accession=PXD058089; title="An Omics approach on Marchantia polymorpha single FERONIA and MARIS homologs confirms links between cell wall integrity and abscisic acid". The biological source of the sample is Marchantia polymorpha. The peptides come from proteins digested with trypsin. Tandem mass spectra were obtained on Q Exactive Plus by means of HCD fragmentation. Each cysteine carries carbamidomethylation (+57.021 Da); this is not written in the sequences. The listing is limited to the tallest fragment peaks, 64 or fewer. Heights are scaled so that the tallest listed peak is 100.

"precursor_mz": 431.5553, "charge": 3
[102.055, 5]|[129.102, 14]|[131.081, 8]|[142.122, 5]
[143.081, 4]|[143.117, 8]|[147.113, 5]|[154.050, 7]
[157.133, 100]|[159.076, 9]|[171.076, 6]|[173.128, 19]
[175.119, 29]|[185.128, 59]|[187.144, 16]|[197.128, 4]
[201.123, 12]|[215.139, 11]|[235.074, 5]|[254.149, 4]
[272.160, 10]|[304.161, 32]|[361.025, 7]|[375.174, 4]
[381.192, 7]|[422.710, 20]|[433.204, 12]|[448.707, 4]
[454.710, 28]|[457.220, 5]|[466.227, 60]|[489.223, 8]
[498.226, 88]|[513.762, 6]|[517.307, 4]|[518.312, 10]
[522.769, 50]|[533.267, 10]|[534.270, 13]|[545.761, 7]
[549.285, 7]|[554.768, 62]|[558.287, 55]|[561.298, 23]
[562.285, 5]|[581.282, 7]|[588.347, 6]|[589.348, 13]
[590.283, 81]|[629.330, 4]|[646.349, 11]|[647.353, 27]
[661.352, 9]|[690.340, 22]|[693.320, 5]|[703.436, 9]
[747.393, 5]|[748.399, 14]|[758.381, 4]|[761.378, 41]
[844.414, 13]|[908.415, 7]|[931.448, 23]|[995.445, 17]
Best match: IALSM(ox)AEKEER 99%
Modifications: oxidation on M5; Molecular formula: C53H93N15O20S; Precursor error: -0.1 ppm; Matched intensity: 76%; Bond coverage: 10 of 10; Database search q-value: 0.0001; Protein match: Elongation factor Ts, mitochondrial (EFTS, A0A176WAV9); Species: Marchantia polymorpha; Order not fixed by the main ion series: none
Matched peaks: immonium E (102.055) | a2 (157.133) | internal-LS-CO (173.128) | y1 (175.119) | b2 (185.128) | internal-LS (201.123) | internal-SM(ox) (235.074) | internal-ALS-H2O (254.149) | internal-ALS (272.160) | y2 (304.161) | y6^2 (381.192) | y7-CH4SO^2 (422.710) | y3 (433.204) | y7^2 (454.710) | y8-CH4SO^2 (466.227) | y8-H2O^2 (489.223) | y8^2 (498.226) | y9-CH4SO^2 (522.769) | y9-H2O^2 (545.761) | y9^2 (554.768) | y10-CH4SO^2 (558.287) | y4 (561.298) | y10-H2O^2 (581.282) | y10^2 (590.283) | y5 (690.340) | y6 (761.378) | y7-CH4SO (844.414) | y7 (908.415) | y8-CH4SO (931.448) | y8 (995.445)